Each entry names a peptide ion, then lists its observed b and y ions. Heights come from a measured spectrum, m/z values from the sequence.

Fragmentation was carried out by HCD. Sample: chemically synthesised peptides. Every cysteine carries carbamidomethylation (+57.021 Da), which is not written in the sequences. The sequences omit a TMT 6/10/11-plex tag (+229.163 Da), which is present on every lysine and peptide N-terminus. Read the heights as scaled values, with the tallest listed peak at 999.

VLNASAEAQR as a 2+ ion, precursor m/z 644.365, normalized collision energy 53
* (175.119,989) (y1)
* (303.178,90) (y2)
* (329.239,999) (b1)
* (331.167,20) (y6²⁺)
* (374.215,280) (y3)
* (442.323,390) (b2)
* (503.257,30) (y4)
* (556.366,480) (b3)
* (574.294,40) (y5)
* (627.403,210) (b4)
* (661.326,20) (y6)
* (714.435,160) (b5)
* (732.363,20) (y7)
* (785.472,40) (b6)
* (846.406,20) (y8)
* (914.514,10) (b7)
* (959.490,20) (y9)

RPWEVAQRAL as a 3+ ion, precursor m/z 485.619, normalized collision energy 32
* (132.102,240) (y1)
* (193.639,170) (b1²⁺)
* (203.139,140) (y2)
* (279.672,40) (y5²⁺)
* (335.205,80) (b3²⁺)
* (359.240,90) (y3)
* (386.271,90) (b1)
* (399.727,639) (b4²⁺)
* (449.261,290) (b5²⁺)
* (484.779,689) (b6²⁺)
* (487.299,320) (y4)
* (535.293,150) (y9²⁺)
* (548.809,450) (b7²⁺)
* (558.336,999) (y5)
* (657.404,779) (y6)
* (786.447,220) (y7)
* (972.526,40) (y8)
* (1069.579,100) (y9)

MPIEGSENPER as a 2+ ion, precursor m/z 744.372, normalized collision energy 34
* (175.119,310) (y1)
* (361.211,999) (b1)
* (401.214,120) (y3)
* (458.263,40) (b2)
* (515.257,200) (y4)
* (564.270,40) (y10²⁺)
* (571.348,70) (b3)
* (644.300,20) (y5)
* (700.390,100) (b4)
* (731.332,20) (y6)
* (757.412,30) (b5)
* (788.353,180) (y7)
* (844.444,40) (b6)
* (917.396,80) (y8)
* (973.486,80) (b7)
* (1030.480,30) (y9)
* (1087.529,80) (b8)
* (1127.533,539) (y10)
* (1313.625,30) (b10)

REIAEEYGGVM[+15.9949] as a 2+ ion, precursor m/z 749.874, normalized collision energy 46
* (166.053,999) (y1)
* (265.122,130) (y2)
* (322.143,10) (y3)
* (386.271,200) (b1)
* (414.742,380) (b5²⁺)
* (479.264,470) (b6²⁺)
* (515.314,150) (b2)
* (560.795,100) (b7²⁺)
* (589.306,170) (b8²⁺)
* (617.817,50) (b9²⁺)
* (628.398,80) (b3)
* (699.435,150) (b4)
* (828.478,370) (b5)
* (957.520,360) (b6)
* (1120.584,40) (b7)
* (1177.605,100) (b8)
* (1234.627,90) (b9)

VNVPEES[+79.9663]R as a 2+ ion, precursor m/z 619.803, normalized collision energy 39
* (175.119,330) (y1)
* (329.239,440) (b1)
* (443.282,999) (b2)
* (542.350,929) (b3)
* (639.403,40) (b4)
* (768.445,340) (b5)
* (897.488,50) (b6)

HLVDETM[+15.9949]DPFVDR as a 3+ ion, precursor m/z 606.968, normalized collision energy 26
* (175.119,70) (y1)
* (240.660,50) (b2²⁺)
* (290.146,100) (y2)
* (290.194,90) (b3²⁺)
* (317.171,280) (y5²⁺)
* (347.708,280) (b4²⁺)
* (367.229,120) (b1)
* (374.685,70) (y6²⁺)
* (389.214,80) (y3)
* (412.229,290) (b5²⁺)
* (448.203,100) (y7²⁺)
* (462.753,280) (b6²⁺)
* (480.313,220) (b2)
* (498.726,190) (y8²⁺)
* (536.283,220) (y4)
* (579.382,310) (b3)
* (593.784,669) (b8²⁺)
* (620.761,40) (y10²⁺)
* (633.336,999) (y5)
* (642.311,60) (b9²⁺)
* (694.409,210) (b4)
* (715.845,60) (b10²⁺)
* (748.362,490) (y6)
* (823.451,240) (b5)
* (895.398,210) (y7)
* (924.499,100) (b6)
* (996.445,130) (y8)
* (1125.488,50) (y9)
* (1186.561,110) (b8)
* (1240.515,100) (y10)

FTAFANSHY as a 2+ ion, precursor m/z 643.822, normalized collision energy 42
* (182.081,10) (y1)
* (319.140,370) (y2)
* (377.239,380) (b1)
* (406.172,50) (y3)
* (478.286,480) (b2)
* (520.215,20) (y4)
* (549.323,999) (b3)
* (591.252,10) (y5)
* (696.392,779) (b4)
* (767.429,480) (b5)
* (881.472,270) (b6)
* (968.504,60) (b7)